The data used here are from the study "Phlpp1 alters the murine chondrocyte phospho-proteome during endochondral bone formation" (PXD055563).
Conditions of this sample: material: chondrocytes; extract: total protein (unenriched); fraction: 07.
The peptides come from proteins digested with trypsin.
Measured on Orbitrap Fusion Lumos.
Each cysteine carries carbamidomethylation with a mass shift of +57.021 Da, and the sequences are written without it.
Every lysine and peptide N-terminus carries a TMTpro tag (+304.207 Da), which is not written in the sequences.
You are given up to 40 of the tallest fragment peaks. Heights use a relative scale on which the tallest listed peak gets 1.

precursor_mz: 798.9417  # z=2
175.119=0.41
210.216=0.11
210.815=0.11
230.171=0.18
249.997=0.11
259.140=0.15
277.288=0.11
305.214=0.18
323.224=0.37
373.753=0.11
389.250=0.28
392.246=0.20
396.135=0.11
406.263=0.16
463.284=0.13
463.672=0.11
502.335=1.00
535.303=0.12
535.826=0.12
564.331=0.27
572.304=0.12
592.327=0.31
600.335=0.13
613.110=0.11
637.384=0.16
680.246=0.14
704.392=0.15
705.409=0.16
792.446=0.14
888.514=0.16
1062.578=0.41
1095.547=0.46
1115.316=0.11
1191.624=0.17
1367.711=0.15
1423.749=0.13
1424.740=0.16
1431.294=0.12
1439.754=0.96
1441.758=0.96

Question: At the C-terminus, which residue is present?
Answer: Arginine, symbol R.

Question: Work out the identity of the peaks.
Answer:
| m/z | ion |
|---|---|
| 175.119 | y_1 |
| 259.140 | y_2-NH3 |
| 305.214 | intact tag |
| 389.250 | y_3 |
| 406.263 | b_1 |
| 502.335 | y_4 |
| 535.303 | b_2 |
| 564.331 | a_3 |
| 592.327 | b_3 |
| 600.335 | y_5-NH3 |
| 704.392 | y_6 |
| 705.409 | b_4 |
| 792.446 | b_5 |
| 1062.578 | y_10 |
| 1095.547 | b_8 |
| 1191.624 | y_11 |

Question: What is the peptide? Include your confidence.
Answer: TEGISTSDIITR
ID confidence: near certain

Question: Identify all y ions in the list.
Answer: y1, y3, y4, y6, y10 and y11.

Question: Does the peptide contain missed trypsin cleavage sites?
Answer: No missed sites.

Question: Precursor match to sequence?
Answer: Referenced to the computed m/z of 798.9418, the error is -0.2 ppm.